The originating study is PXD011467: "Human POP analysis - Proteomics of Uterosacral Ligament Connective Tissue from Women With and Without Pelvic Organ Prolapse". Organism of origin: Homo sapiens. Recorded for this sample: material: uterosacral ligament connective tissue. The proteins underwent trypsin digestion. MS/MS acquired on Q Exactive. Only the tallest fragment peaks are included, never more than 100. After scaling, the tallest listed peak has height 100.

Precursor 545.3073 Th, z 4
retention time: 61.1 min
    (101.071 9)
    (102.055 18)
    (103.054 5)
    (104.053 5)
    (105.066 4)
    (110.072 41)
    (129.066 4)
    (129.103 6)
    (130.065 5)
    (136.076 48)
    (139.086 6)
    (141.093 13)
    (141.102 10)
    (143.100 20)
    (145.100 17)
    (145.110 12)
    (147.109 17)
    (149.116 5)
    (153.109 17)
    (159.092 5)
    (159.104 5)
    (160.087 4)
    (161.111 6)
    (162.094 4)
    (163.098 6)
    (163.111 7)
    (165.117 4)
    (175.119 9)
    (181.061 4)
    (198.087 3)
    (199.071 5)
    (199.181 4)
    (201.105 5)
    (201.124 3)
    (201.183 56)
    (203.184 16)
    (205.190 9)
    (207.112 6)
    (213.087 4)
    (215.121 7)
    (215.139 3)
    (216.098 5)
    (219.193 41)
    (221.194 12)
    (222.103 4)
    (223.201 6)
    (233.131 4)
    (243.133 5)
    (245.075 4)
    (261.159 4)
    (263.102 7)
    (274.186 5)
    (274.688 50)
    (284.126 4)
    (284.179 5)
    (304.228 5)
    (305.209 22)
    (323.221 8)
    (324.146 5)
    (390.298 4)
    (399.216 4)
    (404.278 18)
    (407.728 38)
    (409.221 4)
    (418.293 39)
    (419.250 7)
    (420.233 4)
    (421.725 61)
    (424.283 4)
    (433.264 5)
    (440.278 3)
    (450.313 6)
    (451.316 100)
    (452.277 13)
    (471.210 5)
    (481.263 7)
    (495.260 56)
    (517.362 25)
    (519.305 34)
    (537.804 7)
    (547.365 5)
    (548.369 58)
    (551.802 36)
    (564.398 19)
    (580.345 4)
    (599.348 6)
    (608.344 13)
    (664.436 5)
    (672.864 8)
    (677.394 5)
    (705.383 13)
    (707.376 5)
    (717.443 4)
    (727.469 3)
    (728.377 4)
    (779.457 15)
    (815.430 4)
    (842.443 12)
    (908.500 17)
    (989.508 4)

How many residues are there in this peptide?
Residue count: 13.

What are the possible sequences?
[iTRAQ8plex]-VDWHFLLESQAPK[iTRAQ8plex]
Certainty: secure
Other contenders: none

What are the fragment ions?
451.316: y1+; 421.725: b4++; 548.369: y2+; 495.260: b5++; 274.688: y2++; 110.072: Imm-H; 551.802: b6++; 519.305: b2+; 305.209: intact tag; 102.055: Imm-E; 404.278: b1+; 608.344: b7++; 705.383: b3+; 842.443: b4+; 101.071: Imm-Q; 672.864: b8++; 159.092: Imm-W; 471.210: int(WHF); 707.376: b9-H2O++; 677.394: a3+; 989.508: b5+